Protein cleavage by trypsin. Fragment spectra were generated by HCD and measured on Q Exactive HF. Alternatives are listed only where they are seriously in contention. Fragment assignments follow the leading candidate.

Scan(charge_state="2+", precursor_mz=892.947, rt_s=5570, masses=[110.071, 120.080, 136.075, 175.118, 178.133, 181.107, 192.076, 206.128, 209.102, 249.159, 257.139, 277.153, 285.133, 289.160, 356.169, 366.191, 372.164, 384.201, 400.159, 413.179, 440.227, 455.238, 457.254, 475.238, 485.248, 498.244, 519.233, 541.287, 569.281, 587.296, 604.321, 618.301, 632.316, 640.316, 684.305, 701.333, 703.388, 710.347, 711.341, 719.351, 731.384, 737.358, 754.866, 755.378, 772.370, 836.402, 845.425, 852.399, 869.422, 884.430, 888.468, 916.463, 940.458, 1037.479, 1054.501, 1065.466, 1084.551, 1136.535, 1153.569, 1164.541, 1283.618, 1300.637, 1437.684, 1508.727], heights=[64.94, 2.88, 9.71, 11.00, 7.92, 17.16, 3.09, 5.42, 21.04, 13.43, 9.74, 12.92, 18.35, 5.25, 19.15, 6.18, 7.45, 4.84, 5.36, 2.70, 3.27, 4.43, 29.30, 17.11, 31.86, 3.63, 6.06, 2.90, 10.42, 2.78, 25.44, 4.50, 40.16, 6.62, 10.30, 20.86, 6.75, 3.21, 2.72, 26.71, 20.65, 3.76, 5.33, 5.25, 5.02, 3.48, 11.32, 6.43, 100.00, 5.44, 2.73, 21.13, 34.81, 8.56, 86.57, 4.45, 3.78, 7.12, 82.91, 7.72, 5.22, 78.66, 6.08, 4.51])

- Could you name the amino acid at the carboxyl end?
  Arginine, i.e. R.

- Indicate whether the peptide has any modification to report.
  None.

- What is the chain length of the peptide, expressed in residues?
  A total of 15 residues.

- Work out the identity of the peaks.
  175.118 (y1+), 289.160 (y2+), 475.238 (y3+), 701.333 (y5+), 772.370 (y6+), 869.422 (y7+), 940.458 (y8+), 1054.501 (y9+), 1153.569 (y10+), 1300.637 (y11+), 1437.684 (y12+), 719.351 (y12++), 1508.727 (y13+), 754.866 (y13++), 836.402 (y14++), 277.153 (b2+), 485.248 (b4+), 632.316 (b5+), 731.384 (b6+), 845.425 (b7+), 916.463 (b8+), 1084.551 (b10+), 684.305 (y5-NH3+), 852.399 (y7-NH3+), 1037.479 (y9-NH3+), 1136.535 (y10-NH3+), 1283.618 (y11-NH3+), 710.347 (y12-H2O++), 249.159 (a2+), 457.254 (a4+), 604.321 (a5+), 703.388 (a6+), 888.468 (a8+), 884.430 (precursor-NH3++), 181.107 (internal-AH-CO), 209.102 (internal-AH), 257.139 (internal-HF-CO), 285.133 (internal-HF), 356.169 (internal-AHF), 372.164 (internal-YAH), 384.201 (internal-HFV), 413.179 (internal-PEW), 455.238 (internal-AHFV), 498.244 (internal-HFVN), 519.233 (internal-YAHF), 110.071 (immonium H), 120.080 (immonium F), 136.075 (immonium Y)

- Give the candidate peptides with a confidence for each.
  LYAHFVNAPAPEWNR
Estimated confidence: firm
Alternative assignments: none found

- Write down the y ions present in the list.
  y1, y2, y3, y5, y6, y7, y8, y9, y10, y11, y12, y13 and y14.

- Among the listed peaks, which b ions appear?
  b2, b4, b5, b6, b7, b8 and b10.